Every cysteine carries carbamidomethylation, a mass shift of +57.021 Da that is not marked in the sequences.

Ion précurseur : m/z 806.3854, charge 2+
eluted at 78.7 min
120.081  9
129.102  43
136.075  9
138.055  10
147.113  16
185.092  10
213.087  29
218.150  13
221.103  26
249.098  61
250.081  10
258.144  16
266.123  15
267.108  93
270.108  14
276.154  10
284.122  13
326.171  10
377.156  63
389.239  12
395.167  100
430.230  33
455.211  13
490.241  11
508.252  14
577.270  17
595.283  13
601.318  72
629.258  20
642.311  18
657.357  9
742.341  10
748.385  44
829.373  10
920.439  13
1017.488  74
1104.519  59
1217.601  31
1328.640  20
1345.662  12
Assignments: 147.113 = y1 +K | 276.154 = y2 +E | 389.239 = y3 +I | 601.318 = y5 +PD | 748.385 = y6 +F | 920.439 = y8 +GD | 1017.488 = y9 +P | 1104.519 = y10 +S | 1217.601 = y11 +I | 1345.662 = y12 +Q | 267.108 = b2 +EH | 395.167 = b3 +Q | 508.252 = b4 +I | 595.283 = b5 +S | 129.102 = y1-H2O | 258.144 = y2-H2O | 1328.640 = y12-NH3 | 249.098 = b2-H2O | 377.156 = b3-H2O | 490.241 = b4-H2O | 577.270 = b5-H2O | 185.092 = int SP | 213.087 = int PD | 266.123 = int HQ | 270.108 = int PGD | 326.171 = int PDI | 455.211 = int PDIE | 629.258 = int PGDFPD | 120.081 = imm F
Peptide matches:
* EHQISPGDFPDIEK	0.99
PTMs: none; Elemental formula: C71H106N18O25; Calculated mass: 1610.7577 Da; Precursor mass error: -0.9 ppm; Bonds covered: 10 of 13; Species: Mytilus edulis

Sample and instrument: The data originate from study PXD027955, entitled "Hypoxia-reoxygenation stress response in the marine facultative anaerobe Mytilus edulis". The sample is from Mytilus edulis. Sample conditions: material: digestive gland mitochondria; extract: phosphoprotein enrichment; treatment: hypoxia-reoxygenation (10 min anoxia, 15 min reoxygenation). Digestion protease: trypsin. Acquisition was done on Q Exactive.